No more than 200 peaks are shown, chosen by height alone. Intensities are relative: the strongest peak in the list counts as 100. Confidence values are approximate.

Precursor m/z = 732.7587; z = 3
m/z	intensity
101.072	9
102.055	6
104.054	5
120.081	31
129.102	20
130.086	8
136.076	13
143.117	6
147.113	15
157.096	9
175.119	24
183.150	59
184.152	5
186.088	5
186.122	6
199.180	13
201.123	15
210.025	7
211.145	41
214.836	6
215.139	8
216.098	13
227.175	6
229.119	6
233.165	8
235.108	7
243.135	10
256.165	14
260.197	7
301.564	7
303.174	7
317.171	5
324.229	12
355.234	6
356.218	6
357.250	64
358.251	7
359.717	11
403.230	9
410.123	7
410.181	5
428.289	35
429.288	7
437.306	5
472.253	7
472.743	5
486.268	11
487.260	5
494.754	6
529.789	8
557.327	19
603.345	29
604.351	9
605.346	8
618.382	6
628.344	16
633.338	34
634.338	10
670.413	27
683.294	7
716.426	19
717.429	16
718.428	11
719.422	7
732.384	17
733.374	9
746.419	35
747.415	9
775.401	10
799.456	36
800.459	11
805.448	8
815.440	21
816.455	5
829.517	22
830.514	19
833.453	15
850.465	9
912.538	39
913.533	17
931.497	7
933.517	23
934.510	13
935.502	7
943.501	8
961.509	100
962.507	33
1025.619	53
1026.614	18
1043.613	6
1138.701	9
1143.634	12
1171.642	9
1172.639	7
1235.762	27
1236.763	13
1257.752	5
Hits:
1. SRELFLSQPILLELEAPLK, probability 0.99
Mods: none
Elemental formula: C102H170N24O29
Share of listed intensity explained: 68%
Cleavages seen: 15 of 18
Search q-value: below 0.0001
Residues the ladder does not order: S1-L4
Annotated peaks: 101.07 [imm(Q)], 102.06 [imm(E)], 120.08 [imm(F)], 129.10 [y1-H2O], 130.09 [y1-NH3], 147.11 [y1], 183.15 [int(PI-CO)], 184.15 [int(PI-CO) 13C], 199.18 [int(IL-CO)], 201.12 [int(LS)], 211.15 [int(PI)], 215.14 [int(EL-CO)], 216.10 [int(SQ)], 227.18 [int(IL)], 243.14 [int(EL)], 260.20 [y2], 317.17 [b5++], 324.23 [int(PIL)], 356.22 [int(LLE)], 357.25 [y3], 358.25 [y3 13C], 428.29 [y4], 429.29 [y4 13C], 472.25 [b8-H2O++], 472.74 [b8-NH3++], 486.27 [b4], 529.79 [b9++], 557.33 [y5], 618.38 [y11++], 633.34 [b5], 634.34 [b5 13C], 670.41 [y6], 718.43 [a6], 746.42 [b6], 799.46 [y7], 800.46 [y7 13C], 815.44 [b7-H2O], 833.45 [b7], 912.54 [y8], 933.52 [a8], 943.50 [b8-H2O], 961.51 [b8], 962.51 [b8 13C], 1025.62 [y9], 1026.61 [y9 13C], 1138.70 [y10], 1171.64 [b10], 1172.64 [b10 13C], 1235.76 [y11], 1236.76 [y11 13C]

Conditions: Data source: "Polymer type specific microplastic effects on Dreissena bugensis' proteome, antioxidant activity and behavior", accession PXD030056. Biological source: Dreissena rostriformis bugensis. Sample conditions: material: digestive gland. Digested with trypsin. Acquisition was done on Q Exactive HF-X.